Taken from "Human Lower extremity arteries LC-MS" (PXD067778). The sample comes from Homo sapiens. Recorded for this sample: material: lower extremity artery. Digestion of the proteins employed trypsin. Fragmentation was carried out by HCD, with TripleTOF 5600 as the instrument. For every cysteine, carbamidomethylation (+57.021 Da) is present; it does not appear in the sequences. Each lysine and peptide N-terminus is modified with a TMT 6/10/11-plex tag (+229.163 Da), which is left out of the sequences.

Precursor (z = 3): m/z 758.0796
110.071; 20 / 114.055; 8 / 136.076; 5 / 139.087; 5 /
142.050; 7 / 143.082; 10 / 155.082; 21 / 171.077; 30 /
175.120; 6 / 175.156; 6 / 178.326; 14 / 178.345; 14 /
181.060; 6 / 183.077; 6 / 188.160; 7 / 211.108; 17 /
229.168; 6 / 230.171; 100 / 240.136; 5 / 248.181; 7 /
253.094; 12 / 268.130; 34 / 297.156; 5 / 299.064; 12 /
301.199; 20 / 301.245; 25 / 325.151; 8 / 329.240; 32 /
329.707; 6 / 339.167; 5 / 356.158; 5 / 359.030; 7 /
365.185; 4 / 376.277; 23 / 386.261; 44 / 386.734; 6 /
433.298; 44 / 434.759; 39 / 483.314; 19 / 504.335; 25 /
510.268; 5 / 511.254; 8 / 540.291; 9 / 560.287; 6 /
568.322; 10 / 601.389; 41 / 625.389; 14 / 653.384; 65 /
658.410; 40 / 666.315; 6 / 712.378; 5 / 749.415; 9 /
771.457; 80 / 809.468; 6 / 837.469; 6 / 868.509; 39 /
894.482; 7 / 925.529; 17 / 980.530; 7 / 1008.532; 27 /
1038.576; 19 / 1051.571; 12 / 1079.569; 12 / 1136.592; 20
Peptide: TGPPGPSGISGPP[+15.9949]GPP[+15.9949]GPAGK (85%)
PTMs: oxidation on P13 and oxidation on P16
Molecular formula: C95[13C]8H164N24[15N]2O31
Calculated monoisotopic mass: 2271.2265 Da
Precursor error: -4.2 ppm
Share of listed intensity explained: 49%
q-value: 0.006
Protein: Collagen alpha-2(I) chain (COL1A2, P08123)
Organism: Homo sapiens
Neutral mass: 2271.217 Da
Fragment annotation:
* 230.171 = intact tag
* 268.130 = int(GPP[+15.9949])
* 301.199 = y4²⁺
* 325.151 = int(GPP[+15.9949]G)
* 329.707 = y5²⁺
* 339.167 = int(PGPS)
* 365.185 = int(PP[+15.9949]GP)
* 376.277 = y1
* 433.298 = y2
* 434.759 = y7²⁺
* 504.335 = y3
* 568.322 = y10²⁺
* 601.389 = y4
* 658.410 = y5
* 771.457 = y6
* 868.509 = y7
* 894.482 = y18²⁺
* 925.529 = y8
* 1038.576 = y9